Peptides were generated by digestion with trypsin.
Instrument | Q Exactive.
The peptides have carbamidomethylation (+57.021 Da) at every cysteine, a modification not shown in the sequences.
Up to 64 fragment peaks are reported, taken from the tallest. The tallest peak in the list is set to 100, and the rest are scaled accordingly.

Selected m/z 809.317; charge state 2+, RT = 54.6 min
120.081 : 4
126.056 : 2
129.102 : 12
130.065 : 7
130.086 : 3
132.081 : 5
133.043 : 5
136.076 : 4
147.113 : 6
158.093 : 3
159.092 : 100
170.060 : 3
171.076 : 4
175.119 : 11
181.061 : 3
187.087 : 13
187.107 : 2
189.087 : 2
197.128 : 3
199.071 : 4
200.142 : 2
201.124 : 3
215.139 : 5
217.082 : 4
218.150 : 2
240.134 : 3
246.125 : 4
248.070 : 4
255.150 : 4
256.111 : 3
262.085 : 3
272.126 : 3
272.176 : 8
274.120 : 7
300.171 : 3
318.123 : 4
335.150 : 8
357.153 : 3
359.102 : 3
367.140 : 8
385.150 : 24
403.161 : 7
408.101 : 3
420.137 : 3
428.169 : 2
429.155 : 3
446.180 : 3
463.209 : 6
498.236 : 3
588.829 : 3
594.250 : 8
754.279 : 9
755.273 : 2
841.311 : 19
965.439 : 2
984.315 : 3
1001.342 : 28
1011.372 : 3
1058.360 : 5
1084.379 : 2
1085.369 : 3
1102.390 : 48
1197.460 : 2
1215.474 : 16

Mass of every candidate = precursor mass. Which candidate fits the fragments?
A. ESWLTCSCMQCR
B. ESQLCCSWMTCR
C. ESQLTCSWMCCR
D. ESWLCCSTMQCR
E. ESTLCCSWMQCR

A fits best.

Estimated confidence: 99%
Ion assignments: [(133.043, "imm. C(cam)"), (158.093, "y1-17"), (159.092, "imm. W"), (175.119, "y1"), (189.087, "a2"), (197.128, "internal-LT-18"), (199.071, "b2-18"), (215.139, "internal-LT"), (217.082, "b2"), (246.125, "internal-SW-28"), (248.070, "internal-CS"), (262.085, "internal-TC"), (272.176, "internal-WL-28"), (274.120, "internal-SW"), (300.171, "internal-WL"), (318.123, "y2-17"), (335.150, "y2"), (385.150, "b3-18"), (403.161, "b3"), (408.101, "internal-CSC"), (420.137, "internal-CMQ"), (446.180, "y3-17"), (463.209, "y3"), (498.236, "b4-18"), (594.250, "y4"), (754.279, "y5"), (841.311, "y6"), (984.315, "y7-17"), (1001.342, "y7"), (1084.379, "y8-18"), (1085.369, "y8-17"), (1102.390, "y8"), (1197.460, "y9-18"), (1215.474, "y9")]